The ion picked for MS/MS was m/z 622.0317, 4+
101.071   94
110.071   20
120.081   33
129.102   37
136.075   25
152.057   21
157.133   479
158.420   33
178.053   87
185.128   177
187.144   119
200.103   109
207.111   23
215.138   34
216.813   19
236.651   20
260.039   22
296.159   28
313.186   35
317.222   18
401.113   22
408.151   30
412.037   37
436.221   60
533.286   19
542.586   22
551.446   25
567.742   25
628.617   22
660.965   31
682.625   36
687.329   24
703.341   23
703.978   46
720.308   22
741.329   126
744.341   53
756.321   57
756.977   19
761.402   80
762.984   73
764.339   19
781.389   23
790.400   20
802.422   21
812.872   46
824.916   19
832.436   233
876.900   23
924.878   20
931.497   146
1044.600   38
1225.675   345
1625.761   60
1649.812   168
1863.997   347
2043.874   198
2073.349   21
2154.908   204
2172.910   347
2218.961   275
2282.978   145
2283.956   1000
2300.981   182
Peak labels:
* 436.221 = y4
* 687.329 = y12++
* 744.341 = y13++ +N
* 812.872 = y14++ +H
* 876.900 = y15++ +Q
* 628.617 = y16+++ +M
* 2043.874 = y17 +C(+57.02)
* 2172.910 = y18 +E
* 2300.981 = y19 +Q
* 185.128 = b2 +AL
* 313.186 = b3 +Q
* 129.102 = y1-H2O
* 2154.908 = y18-H2O
* 2282.978 = y19-H2O
* 2283.956 = y19-NH3
* 296.159 = b3-NH3
* 157.133 = a2
* 101.071 = immonium Q
* 110.071 = immonium H
* 120.081 = immonium F
Peptide: ALQEC(+57.02)MQHNFSVFREGDAM(+15.99)AK (prob. 0.90)
PTMs: carbamidomethylation on C5 and oxidation on M19
Chemical formula: C104H161N31O34S3
Error: -0.3 ppm
Bonds covered: 9 of 20
Protein match: Succinate dehydrogenase flavoprotein subunit (sdhA, P0AC43)
Precursor neutral mass: 2484.098 Da

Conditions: Organism: Escherichia coli. Sample conditions: strain: chi1488 (minicell-producing); material: minicells (cell poles); extract: anti-GFP pull-down of MS2-GFP-bound RNA, on-bead tryptic digest. enzyme=trypsin. The measurements were made on Q Exactive Plus. Fragment m/z values are singly charged equivalents where a charge could be assigned, and as recorded otherwise.